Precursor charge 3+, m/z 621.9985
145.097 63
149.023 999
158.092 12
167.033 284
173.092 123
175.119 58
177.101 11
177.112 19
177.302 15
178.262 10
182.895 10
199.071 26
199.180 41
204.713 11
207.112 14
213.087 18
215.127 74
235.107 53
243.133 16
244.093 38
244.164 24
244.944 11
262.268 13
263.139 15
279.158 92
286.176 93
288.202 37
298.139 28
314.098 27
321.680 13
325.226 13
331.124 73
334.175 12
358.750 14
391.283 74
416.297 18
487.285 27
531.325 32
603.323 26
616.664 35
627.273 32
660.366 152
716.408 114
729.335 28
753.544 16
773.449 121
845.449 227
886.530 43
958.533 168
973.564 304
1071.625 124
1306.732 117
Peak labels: 973.564 [y8], 660.366 [y5], 773.449 [y6], 1306.732 [y11], 331.124 [b3], 175.119 [y1], 886.530 [y7], 627.273 [b6-H2O], 531.325 [y4], 487.285 [y8²⁺], 314.098 [b3-NH3], 199.071 [b2-NH3], 416.297 [y3], 321.680 [y5-H2O²⁺], 334.175 [internal VSF], 158.092 [y1-NH3]
Matches:
1. QSDQVSFVSLIEDLKR | 99%
Formula: C81H134N22O28
Monoisotopic mass: 1862.9738 Da
Backbone bonds with an ion: 9 of 15
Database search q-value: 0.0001
Taxon: Mus musculus
Precursor neutral mass: 1862.974 Da
Residues whose order the peaks leave open: Q1-D3, Q4-V5, S6-V8, L14-K15

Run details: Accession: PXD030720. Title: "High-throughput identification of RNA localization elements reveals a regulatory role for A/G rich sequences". Sample organism: Mus musculus. Sample conditions: material: RNA pull-down eluate from differentiated neuronal cell lysate; extract: desthiobiotinylated RNA affinity purification. Protease used: trypsin. The peptides were measured on Q Exactive HF. Multiply charged fragments may be listed at their singly charged m/z, since the data were charge-deconvoluted.